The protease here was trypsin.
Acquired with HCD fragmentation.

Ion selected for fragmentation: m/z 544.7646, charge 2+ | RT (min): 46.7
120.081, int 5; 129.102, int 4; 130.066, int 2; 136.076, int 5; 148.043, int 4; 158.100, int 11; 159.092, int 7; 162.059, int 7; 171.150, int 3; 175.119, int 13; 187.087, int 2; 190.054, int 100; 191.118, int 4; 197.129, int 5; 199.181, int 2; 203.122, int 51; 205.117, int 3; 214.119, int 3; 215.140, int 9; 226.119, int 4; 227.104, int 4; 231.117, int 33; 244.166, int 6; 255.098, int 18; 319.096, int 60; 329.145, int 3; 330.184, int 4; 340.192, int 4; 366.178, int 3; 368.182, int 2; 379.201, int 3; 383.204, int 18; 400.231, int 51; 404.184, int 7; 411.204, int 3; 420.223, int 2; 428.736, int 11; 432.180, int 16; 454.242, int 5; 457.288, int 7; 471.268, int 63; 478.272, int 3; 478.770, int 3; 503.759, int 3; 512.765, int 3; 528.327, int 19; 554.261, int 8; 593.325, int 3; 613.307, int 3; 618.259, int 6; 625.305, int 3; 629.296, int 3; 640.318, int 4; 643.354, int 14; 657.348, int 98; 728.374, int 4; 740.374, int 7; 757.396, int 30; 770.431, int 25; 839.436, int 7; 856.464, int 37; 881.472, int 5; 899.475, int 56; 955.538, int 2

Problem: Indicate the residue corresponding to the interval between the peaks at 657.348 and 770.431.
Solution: Measured gap 113.083 versus residue mass 113.084: a match to leucine or isoleucine (L/I).

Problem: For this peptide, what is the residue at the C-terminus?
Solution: Arginine (R)

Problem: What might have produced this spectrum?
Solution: [Acetyl]-M[Oxidation]ELWAPQR
ID confidence: firm, 99%
Runners-up: none found

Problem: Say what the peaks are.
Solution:
159.092,imm W
162.059,a1
175.119,y1
190.054,b1
226.119,internal-PQ
255.098,b2-CH4SO
319.096,b2
368.182,b3-CH4SO
383.204,y3-NH3
400.231,y3
404.184,a3
432.180,b3
454.242,y4-NH3
471.268,y4
512.765,prec-CH4SO++
554.261,b4-CH4SO
618.259,b4
640.318,y5-NH3
657.348,y5
770.431,y6
881.472,y7-H2O
899.475,y7